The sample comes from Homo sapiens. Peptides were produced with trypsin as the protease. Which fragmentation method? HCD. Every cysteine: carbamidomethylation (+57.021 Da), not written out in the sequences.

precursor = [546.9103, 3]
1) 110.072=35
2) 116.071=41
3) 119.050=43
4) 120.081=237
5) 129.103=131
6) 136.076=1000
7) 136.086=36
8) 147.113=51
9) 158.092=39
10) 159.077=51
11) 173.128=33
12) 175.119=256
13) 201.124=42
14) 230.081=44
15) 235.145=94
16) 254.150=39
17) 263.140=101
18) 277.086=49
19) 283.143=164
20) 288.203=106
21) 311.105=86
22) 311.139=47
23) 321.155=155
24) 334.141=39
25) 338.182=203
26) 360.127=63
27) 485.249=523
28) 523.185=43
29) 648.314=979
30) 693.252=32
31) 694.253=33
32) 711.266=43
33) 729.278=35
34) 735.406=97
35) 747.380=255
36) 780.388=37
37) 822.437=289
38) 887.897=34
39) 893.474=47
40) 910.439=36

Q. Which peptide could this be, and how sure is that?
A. {"STYM[Oxidation]ETYVYFYR": "very strong, 99%"}

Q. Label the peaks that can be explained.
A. 136.08 [imm(Y)] | 648.31 [y4] | 485.25 [y3] | 175.12 [y1] | 747.38 [y5] | 120.08 [imm(F)] | 338.18 [y2] | 283.14 [int. YF-28] | 321.16 [y2-17] | 263.14 [int. YV] | 235.15 [int. YV-28] | 311.11 [int. YM[Oxidation]] | 277.09 [int. M[Oxidation]E] | 311.14 [int. YF] | 711.27 [b6-18] | 334.14 [b3-18] | 158.09 [y1-17] | 910.44 [y6] | 729.28 [b6]

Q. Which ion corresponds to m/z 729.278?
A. The peak at m/z 729.278 belongs to b6, i.e. the first 6 residues (STYMET), charge 1+.

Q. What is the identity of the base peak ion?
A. It is imm(Y) at m/z 136.076: the immonium ion of tyrosine.

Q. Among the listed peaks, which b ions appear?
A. b6.

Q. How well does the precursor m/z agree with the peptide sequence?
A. The computed m/z is 546.9097; the error is therefore +1.1 ppm.